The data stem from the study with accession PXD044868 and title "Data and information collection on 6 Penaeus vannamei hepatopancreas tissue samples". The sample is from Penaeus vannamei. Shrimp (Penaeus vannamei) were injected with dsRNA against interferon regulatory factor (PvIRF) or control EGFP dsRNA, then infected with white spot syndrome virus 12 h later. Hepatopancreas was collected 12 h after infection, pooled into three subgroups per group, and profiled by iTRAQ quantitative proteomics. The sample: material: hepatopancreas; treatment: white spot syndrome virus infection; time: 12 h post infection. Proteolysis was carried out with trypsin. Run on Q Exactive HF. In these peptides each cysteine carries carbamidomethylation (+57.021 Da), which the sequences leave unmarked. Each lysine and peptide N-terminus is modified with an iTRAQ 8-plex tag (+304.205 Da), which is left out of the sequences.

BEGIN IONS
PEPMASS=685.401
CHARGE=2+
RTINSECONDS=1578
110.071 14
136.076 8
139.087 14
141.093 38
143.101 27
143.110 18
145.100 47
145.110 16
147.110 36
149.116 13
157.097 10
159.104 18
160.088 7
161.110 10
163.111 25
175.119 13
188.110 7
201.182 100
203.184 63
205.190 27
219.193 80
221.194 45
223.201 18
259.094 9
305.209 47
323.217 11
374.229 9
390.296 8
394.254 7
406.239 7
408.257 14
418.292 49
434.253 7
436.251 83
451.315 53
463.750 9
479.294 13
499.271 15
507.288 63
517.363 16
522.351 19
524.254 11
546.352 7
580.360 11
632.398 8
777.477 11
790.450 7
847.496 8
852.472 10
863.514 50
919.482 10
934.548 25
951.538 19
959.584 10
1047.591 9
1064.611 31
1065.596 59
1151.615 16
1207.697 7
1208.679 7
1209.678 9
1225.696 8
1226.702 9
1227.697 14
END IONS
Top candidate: MAPSVEK
Est. probability: 0.70
Observed mass: 1368.787 Da
Fragment matches: 451.315 (y1 +K), 580.360 (y2 +E), 863.514 (y5 +PSV), 934.548 (y6 +A), 436.251 (b1 +M), 507.288 (b2 +A), 790.450 (b5 +PSV), 919.482 (b6 +E), 408.257 (a1), 479.294 (a2), 305.209 (whole tag)